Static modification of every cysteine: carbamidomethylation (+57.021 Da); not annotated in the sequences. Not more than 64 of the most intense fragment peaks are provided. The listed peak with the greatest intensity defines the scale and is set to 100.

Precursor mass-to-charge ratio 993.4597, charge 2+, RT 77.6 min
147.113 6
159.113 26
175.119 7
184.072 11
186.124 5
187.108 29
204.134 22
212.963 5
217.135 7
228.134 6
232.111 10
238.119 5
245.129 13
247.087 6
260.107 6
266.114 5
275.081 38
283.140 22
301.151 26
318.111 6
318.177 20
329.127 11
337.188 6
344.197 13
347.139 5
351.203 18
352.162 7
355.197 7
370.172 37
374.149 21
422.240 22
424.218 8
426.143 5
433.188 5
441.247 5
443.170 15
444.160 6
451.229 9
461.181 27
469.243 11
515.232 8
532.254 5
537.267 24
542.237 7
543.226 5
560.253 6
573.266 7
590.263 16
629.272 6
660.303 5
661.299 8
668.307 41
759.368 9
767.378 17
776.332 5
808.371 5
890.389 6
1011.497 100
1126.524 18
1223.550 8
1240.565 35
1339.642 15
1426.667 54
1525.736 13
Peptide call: SVNCVSVNDPFVMDAFGK (99%)
Molecular formula: C86H132N22O28S2
Calculated mass: 1984.9023 Da
Error: +1.3 ppm
Intensity explained: 79%
Bonds covered: 15 of 17
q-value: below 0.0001
Source protein: Peroxiredoxin-5 (DPMN_086553, A0A9D4KR41)
Protein positions: 100-117
Taxon: Dreissena polymorpha
Residues whose order the peaks leave open: S1-V2, P10-F11
Matched peaks:
y1 147.113
a2 159.113
y2-18 186.124
b2 187.108
y2 204.134
int(PF-28) 217.135
int(CV-28) 232.111
int(PF) 245.129
int(NC-28) 247.087
int(CV) 260.107
int(NC) 275.081
b3-18 283.140
b3 301.151
int(MDA) 318.111
int(CVS-18) 329.127
int(PFV) 344.197
int(CVS) 347.139
y3 351.203
int(VNC) 374.149
y4 422.240
a4 433.188
b4-18 443.170
b4-17 444.160
b4 461.181
a5 532.254
y5 537.267
b5-18 542.237
b5-17 543.226
b5 560.253
int(PFVMD) 590.263
b6-18 629.272
int(PFVMDA) 661.299
y6 668.307
y7 767.378
y9 1011.497
y10 1126.524
y11-17 1223.550
y11 1240.565
y12 1339.642
y13 1426.667
y14 1525.736

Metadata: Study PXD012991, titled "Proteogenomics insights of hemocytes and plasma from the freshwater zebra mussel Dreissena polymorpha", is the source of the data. The sample was sourced from Dreissena polymorpha. The protease used was trypsin. Instrument | Q Exactive.